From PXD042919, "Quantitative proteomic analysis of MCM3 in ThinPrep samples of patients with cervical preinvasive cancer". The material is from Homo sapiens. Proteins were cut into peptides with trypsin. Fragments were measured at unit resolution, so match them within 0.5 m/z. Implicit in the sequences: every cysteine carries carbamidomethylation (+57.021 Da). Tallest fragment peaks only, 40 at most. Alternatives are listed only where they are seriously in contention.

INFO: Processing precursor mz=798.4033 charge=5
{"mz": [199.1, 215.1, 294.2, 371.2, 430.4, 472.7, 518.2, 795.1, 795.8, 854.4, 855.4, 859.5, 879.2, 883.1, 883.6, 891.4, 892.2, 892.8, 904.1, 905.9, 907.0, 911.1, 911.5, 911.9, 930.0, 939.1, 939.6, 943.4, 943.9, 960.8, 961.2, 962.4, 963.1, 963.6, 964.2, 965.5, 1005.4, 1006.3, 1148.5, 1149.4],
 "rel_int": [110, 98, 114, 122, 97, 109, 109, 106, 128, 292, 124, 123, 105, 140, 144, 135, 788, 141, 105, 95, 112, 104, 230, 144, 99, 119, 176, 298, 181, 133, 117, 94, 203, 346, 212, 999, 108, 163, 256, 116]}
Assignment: MSQLERNIETIINTFHQYSVKLGHPDTLNQGEFK 90%
PTMs: none; Molecular formula: C176H275N49O55S; Calculated monoisotopic mass: 3986.9949 Da; Precursor mass error: -3.7 ppm; Bonds covered: 8 of 33; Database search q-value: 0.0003; Protein: Protein S100-A9 (S100A9, P06702); Protein positions: 5-38; Species: Homo sapiens; Precursor neutral mass: 3986.980 Da
Fragment matches: 294.2 y2+ +FK | 1148.5 y10+ | 854.4 y22+++ | 892.2 y23+++ +I | 963.6 y25+++ +TI | 1006.3 y26+++ +E | 859.5 b7+ | 430.4 b7++ | 883.1 b22+++ | 795.1 precursor-H2O^5 | 1149.4 y10+ M+1